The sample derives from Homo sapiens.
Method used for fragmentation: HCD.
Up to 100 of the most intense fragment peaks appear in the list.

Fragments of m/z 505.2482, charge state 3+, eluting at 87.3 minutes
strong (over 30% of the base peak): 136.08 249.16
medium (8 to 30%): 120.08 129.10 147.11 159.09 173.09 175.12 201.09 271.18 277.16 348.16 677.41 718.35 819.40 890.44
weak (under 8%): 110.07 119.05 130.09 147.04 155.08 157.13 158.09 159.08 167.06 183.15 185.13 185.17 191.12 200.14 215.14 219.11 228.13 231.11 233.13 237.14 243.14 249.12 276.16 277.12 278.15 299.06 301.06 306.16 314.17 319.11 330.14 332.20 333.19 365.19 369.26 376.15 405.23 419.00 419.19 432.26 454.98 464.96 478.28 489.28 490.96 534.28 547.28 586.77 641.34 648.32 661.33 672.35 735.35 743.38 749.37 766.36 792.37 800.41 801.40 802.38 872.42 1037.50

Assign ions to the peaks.
imm(F) (120.08), imm(Y) (136.08), internal AT-H2O (155.08), internal LA-CO (157.13), internal AT (173.09), internal LA (185.13), internal FA-CO (191.12), internal AE (201.09), internal FA (219.11), internal EF-CO (249.12), a2 (249.16), y2 (276.16), internal EF (277.12), b2 (277.16), internal LAE (314.17), internal AEF-H2O (330.14), internal AEF (348.16), internal AEFA (419.19), y3 (432.26), y4 (547.28), y5 (661.33), y6 (718.35), y7-NH3 (802.38), y7 (819.40), y8-H2O (872.42), y8 (890.44), y9 (1037.50)

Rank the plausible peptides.
  YLAEFATGNDRKE (0.99)
Probable second peptide in the scan: VHQILEGSNEVMR [z=3] - y1 (175.12), b2 (237.14), y2 (306.16), b3 (365.19), y3 (405.23), b4 (478.28), y5 (648.32), y6 (735.35), y7 (792.37)